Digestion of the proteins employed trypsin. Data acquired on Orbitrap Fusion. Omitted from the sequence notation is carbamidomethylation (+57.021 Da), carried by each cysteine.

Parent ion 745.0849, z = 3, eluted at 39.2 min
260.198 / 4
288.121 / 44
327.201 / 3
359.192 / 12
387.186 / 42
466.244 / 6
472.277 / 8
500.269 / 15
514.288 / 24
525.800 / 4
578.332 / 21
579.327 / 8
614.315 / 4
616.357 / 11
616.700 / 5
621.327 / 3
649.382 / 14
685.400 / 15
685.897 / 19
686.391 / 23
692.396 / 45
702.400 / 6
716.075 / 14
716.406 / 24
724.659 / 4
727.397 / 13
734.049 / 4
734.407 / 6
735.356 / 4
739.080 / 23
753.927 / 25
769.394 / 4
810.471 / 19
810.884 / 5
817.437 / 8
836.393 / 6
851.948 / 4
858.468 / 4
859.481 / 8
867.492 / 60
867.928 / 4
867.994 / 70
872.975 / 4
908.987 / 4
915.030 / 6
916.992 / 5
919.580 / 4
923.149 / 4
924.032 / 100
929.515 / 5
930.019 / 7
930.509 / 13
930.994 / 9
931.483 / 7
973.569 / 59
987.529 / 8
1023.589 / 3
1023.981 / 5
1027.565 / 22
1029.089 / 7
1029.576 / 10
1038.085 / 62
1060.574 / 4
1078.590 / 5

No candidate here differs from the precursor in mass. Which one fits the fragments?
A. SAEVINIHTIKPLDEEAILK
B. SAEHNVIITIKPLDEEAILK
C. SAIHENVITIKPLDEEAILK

Answer: A, SAEVINIHTIKPLDEEAILK. b and y ions with a match: 22 for A, 14 for B and 12 for C.

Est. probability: 0.99
Assigned peaks: {"y2": 260.198, "b3": 288.121, "int VIN": 327.201, "a4": 359.192, "b4": 387.186, "a5": 472.277, "b5": 500.269, "y9^2+": 514.288, "y10^2+": 578.332, "b6": 614.315, "y17^3+": 649.382, "y12^2+": 685.400, "y12^2+ M+1": 685.897, "y18^3+": 692.396, "y6": 702.400, "y19^3+": 716.075, "y19^3+ M+1": 716.406, "b7": 727.397, "p-18^3+": 739.080, "y13^2+": 753.927, "y14^2+": 810.471, "y7": 817.437, "y15^2+": 867.492, "y15^2+ M+1": 867.994, "y16-18^2+": 915.030, "y16^2+": 924.032, "y8": 930.509, "b17^2+": 930.994, "y17^2+": 973.569, "b18^2+": 987.529, "y9": 1027.565, "y18-18^2+": 1029.089, "y18-17^2+": 1029.576, "y18^2+": 1038.085, "b10-18": 1060.574, "b10": 1078.590}